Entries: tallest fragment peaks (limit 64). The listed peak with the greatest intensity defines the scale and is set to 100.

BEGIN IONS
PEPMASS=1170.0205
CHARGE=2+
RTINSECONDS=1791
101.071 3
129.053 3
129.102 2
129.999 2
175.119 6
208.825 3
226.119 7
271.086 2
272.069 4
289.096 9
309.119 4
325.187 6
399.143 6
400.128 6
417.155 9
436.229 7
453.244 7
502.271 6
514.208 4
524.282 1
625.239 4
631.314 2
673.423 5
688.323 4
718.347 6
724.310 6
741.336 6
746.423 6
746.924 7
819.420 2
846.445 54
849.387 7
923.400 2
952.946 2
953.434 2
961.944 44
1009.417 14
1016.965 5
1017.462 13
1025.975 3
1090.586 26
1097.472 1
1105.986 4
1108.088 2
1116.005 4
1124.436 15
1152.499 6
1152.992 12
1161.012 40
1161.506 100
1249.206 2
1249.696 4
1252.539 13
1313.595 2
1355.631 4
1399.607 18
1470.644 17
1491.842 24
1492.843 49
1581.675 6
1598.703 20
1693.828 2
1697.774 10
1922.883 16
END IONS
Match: QC(+57.02)QPQVQAFKDC(+57.02)MSEQQAR (confidence 99%)
Theoretical neutral mass: 2338.0253 Da
Matched intensity: 66%
Backbone bonds with an ion: 16 of 18
Protein: Cytochrome c oxidase assembly factor 4 homolog, mitochondrial (COA4, Q9NYJ1)
Protein's organism: Homo sapiens
Measured neutral mass: 2338.026 Da
Residues whose order the peaks leave open: Q16-A18
Peak annotations: 175.119 = y1, 502.271 = y4, 631.314 = y5, 718.347 = y6, 849.387 = y7, 1009.417 = y8, 1124.436 = y9, 1252.539 = y10, 1399.607 = y11, 1470.644 = y12, 1598.703 = y13, 1697.774 = y14, 1922.883 = y16, 961.944 = y16²⁺, 1025.975 = y17²⁺, 1105.986 = y18²⁺, 289.096 = b2, 417.155 = b3, 514.208 = b4, 741.336 = b6, 1581.675 = y13-NH3, 952.946 = y16-H2O²⁺, 953.434 = y16-NH3²⁺, 1016.965 = y17-H2O²⁺, 1017.462 = y17-NH3²⁺, 1097.472 = y18-NH3²⁺, 271.086 = b2-H2O, 272.069 = b2-NH3, 399.143 = b3-H2O, 400.128 = b3-NH3, 625.239 = b5-NH3, 724.310 = b6-NH3, 923.400 = b8-NH3, 1313.595 = b11-NH3, 101.071 = a1, 1161.012 = parent-H2O²⁺, 1161.506 = parent-NH3²⁺, 226.119 = int(QP), 325.187 = int(PQV), 453.244 = int(QPQV), 524.282 = int(PQVQA)

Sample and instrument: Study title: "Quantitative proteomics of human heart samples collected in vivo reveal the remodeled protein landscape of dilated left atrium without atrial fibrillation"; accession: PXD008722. Organism: Homo sapiens. Sample conditions: material: right atrium biopsy; clinical group: mitral valve regurgitation; fraction: 8. Proteolysis was carried out with trypsin. Instrument: Q Exactive, HCD.